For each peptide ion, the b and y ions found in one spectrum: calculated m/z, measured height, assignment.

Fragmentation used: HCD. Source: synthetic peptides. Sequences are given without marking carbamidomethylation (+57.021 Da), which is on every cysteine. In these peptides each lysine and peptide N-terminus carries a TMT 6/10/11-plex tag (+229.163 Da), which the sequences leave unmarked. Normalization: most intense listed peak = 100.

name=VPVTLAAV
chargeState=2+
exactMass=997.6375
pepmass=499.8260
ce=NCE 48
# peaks
118.086 13.0 = y1
189.123 11.0 = y2
329.239 100.0 = b1
426.291 7.0 = b2
525.360 27.0 = b3
626.407 45.0 = b4
739.492 6.0 = b5
810.529 1.0 = b6

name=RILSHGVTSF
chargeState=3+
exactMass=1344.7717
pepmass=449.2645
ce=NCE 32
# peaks
166.086 31.0 = y1
193.639 1.0 = b1 2+
253.118 14.0 = y2
350.239 1.0 = b4 2+
386.271 2.0 = b1
418.769 15.0 = b5 2+
447.280 100.0 = b6 2+
496.814 35.0 = b7 2+
547.338 13.0 = b8 2+
590.854 9.0 = b9 2+
699.471 2.0 = b4
836.530 2.0 = b5
893.552 3.0 = b6

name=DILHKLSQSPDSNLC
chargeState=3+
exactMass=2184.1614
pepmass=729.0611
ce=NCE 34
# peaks
179.048 100.0 = y1
292.133 31.0 = y2
345.197 34.0 = b1
354.716 6.0 = b4 2+
458.281 23.0 = b2
533.345 56.0 = b5 2+
571.365 28.0 = b3
589.887 45.0 = b6 2+
633.403 27.0 = b7 2+
697.432 52.0 = b8 2+
705.287 3.0 = y6
708.424 10.0 = b4
740.948 45.0 = b9 2+
789.474 3.0 = b10 2+
846.988 29.0 = b11 2+
890.504 9.0 = b12 2+
947.525 39.0 = b13 2+
1004.067 2.0 = b14 2+
1065.682 2.0 = b5

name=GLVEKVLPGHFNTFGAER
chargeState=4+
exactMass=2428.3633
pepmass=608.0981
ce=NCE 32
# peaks
175.119 14.0 = y1
375.199 2.0 = y3
400.276 3.0 = b2
432.220 18.0 = y4
471.227 2.0 = y8 2+
493.326 22.0 = b5 2+
496.982 53.0 = b10 3+
499.344 2.0 = b3
539.757 11.0 = y9 2+
542.860 40.0 = b6 2+
546.004 18.0 = b11 3+
579.289 21.0 = y5
584.019 31.0 = b12 3+
599.402 100.0 = b7 2+
601.335 2.0 = y14 3+
616.794 12.0 = y11 2+
617.701 9.0 = b13 3+
628.387 2.0 = b4
647.929 2.0 = b8 2+
673.336 1.0 = y12 2+
676.439 71.0 = b9 2+
680.336 19.0 = y6
685.731 4.0 = b15 3+
709.410 2.0 = b16 3+
744.969 16.0 = b10 2+
752.424 4.0 = b17 3+
794.379 32.0 = y7
941.448 20.0 = y8
1135.528 2.0 = y10
1232.581 3.0 = y11

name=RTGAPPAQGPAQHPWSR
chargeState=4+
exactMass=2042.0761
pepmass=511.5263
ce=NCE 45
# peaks
175.119 48.0 = y1
262.151 18.0 = y2
272.674 6.0 = b3 2+
273.145 7.0 = y4 2+
308.192 48.0 = b4 2+
341.675 2.0 = y5 2+
356.719 63.0 = b5 2+
386.271 6.0 = b1
405.245 37.0 = b6 2+
440.764 45.0 = b7 2+
448.230 26.0 = y3
504.793 39.0 = b8 2+
533.304 69.0 = b9 2+
544.340 7.0 = b3
545.283 100.0 = y4
581.830 7.0 = b10 2+
615.378 18.0 = b4
617.349 7.0 = b11 2+
681.378 3.0 = b12 2+
682.342 15.0 = y5
712.430 3.0 = b5
810.401 5.0 = y6
880.520 16.0 = b7
978.490 4.0 = y8
1008.579 6.0 = b8
1035.512 4.0 = y9
1065.600 15.0 = b9